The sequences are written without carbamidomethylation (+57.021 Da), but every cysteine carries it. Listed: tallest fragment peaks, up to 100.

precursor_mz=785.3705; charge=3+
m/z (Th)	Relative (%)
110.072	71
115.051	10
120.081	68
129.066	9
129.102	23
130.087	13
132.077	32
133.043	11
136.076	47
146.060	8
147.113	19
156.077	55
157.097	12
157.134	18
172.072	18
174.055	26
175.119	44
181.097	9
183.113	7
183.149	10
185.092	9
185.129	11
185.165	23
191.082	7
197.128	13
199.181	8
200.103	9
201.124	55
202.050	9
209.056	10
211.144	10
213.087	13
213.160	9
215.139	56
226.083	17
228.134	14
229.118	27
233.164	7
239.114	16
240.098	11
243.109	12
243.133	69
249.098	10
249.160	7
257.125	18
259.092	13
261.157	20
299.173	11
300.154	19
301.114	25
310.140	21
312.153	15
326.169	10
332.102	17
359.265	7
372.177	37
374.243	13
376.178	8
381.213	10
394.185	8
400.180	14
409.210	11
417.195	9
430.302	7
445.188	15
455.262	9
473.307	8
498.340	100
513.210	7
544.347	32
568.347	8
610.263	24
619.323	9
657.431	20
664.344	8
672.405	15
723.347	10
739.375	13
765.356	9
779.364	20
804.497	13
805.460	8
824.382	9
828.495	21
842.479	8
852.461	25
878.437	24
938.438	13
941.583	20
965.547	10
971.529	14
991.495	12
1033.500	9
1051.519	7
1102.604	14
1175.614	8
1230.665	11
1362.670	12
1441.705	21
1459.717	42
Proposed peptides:
1) LEELYCSPPDVLNTLSEHTH: confident
Mods: only the fixed ones
Chemical formula: C102H156N26O36S
Intensity explained: 33%
Backbone bonds with an ion: 12 of 19
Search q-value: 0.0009
Precursor neutral mass: 2353.090 Da
Order not fixed by the main ion series: L1-E2, L4-S7, P9-V11, S16-E17
Fragment annotation: 110.072: H immonium, 129.066: y2(2+), 133.043: C(cam) immonium, 136.076: Y immonium, 156.077: y1, 215.139: a2, 239.114: y2-H2O, 243.133: b2, 257.125: y2, 310.140: PPD internal, 372.177: b3, 376.178: y3-H2O, 394.185: y3, 409.210: PPDV internal, 610.263: y5, 723.347: y6, 765.356: y14-NH3(2+), 779.364: p-H2O(3+), 824.382: y7, 938.438: y8, 1033.500: y9-H2O, 1051.519: y9, 1362.670: y12, 1441.705: y13-H2O, 1459.717: y13

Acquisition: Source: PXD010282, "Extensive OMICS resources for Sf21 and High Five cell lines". The study covers Spodoptera frugiperda and Trichoplusia ni. Sample conditions: strain: Sf21; material: cells; extract: tryptic peptides, high pH reversed-phase prefractionated; method: MaxQuant Andromeda peak list, HCD FTMS. Peptides were produced with trypsin as the protease. Note that fragments of known charge are reported as if singly charged.